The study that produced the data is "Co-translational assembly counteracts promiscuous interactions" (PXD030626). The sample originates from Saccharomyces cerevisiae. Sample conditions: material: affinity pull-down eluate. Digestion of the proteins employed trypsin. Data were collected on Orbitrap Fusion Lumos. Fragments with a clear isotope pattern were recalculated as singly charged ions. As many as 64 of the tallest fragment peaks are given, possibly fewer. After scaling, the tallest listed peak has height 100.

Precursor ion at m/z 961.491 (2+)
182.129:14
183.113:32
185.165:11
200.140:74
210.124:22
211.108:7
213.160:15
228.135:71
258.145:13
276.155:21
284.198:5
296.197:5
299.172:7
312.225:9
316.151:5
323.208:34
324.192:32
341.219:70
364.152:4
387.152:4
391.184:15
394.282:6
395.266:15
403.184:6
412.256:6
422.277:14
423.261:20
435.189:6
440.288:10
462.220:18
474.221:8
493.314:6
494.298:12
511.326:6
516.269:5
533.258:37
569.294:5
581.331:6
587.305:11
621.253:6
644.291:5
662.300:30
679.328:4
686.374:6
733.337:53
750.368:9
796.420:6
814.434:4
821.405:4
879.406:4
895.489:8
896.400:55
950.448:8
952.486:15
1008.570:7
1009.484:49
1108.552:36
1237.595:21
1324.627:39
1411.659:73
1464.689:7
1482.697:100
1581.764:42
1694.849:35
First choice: QVLVASSEVLYAEAADEK
Confidence in the match: very strong
Mods: none | Monoisotopic mass: 1920.9680 Da | Share of listed intensity explained: 87% | Precursor neutral mass: 1920.967 Da | Order taken from the database: Q1-V2, E17-K18
Ion assignments:
1482.697 → y14
200.140 → a2
1411.659 → y13
228.135 → b2
341.219 → b3
896.400 → y8
733.337 → y7
1009.484 → y9
1581.764 → y15
1324.627 → y12
533.258 → y5
1108.552 → y10
1694.849 → y16
323.208 → b3-H2O
324.192 → b3-NH3
662.300 → y6
210.124 → b2-H2O
276.155 → y2
1237.595 → y11
423.261 → b4-NH3
462.220 → y4
391.184 → y3
213.160 → internal VL
952.486 → precursor-H2O++
422.277 → b4-H2O
258.145 → y2-H2O
494.298 → b5-NH3
185.165 → internal VL-CO
440.288 → b4
895.489 → b9-H2O
1464.689 → y14-H2O
1008.570 → b10-H2O
211.108 → b2-NH3
511.326 → b5
796.420 → b8-H2O
493.314 → b5-H2O
435.189 → internal YAEA
581.331 → b6-NH3
403.184 → internal SSEV
644.291 → y6-H2O
316.151 → internal SEV
284.198 → internal LVA
814.434 → b8
387.152 → internal EAAD
364.152 → internal YAE